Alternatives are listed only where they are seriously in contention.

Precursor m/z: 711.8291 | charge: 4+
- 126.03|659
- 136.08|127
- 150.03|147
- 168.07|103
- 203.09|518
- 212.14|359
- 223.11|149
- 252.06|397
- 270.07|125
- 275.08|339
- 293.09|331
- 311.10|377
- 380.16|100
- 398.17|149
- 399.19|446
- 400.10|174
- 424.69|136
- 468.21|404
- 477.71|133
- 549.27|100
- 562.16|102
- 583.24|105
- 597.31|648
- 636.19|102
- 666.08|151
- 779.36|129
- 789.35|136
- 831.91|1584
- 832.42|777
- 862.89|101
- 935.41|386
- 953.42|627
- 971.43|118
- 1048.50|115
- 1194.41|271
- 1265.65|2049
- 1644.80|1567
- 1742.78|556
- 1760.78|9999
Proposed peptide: YSSTGSLTSSLPSGSS(+79.97)PPTHHVPTSHR (0.40); alternatively YSSTGSLTSSLPS(+79.97)GSSPPTHHVPTSHR (0.10); alternatively YSSTGSLTSSLPSGS(+79.97)SPPTHHVPTSHR (0.10)
These differ only in where the modification sits.
Peak labels (first sequence):
ion	m/z
imm Y	136.08
a2	223.11
y5	597.31
b8-18	779.36
y16-98^2+	831.91
b10-18	953.42
b10	971.43
y11	1265.65
y16-18	1742.78
y16	1760.78

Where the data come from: The origin of the sample is Exaiptasia diaphana. Digestion: trypsin. Multiply charged fragments may be listed at their singly charged m/z, since the data were charge-deconvoluted.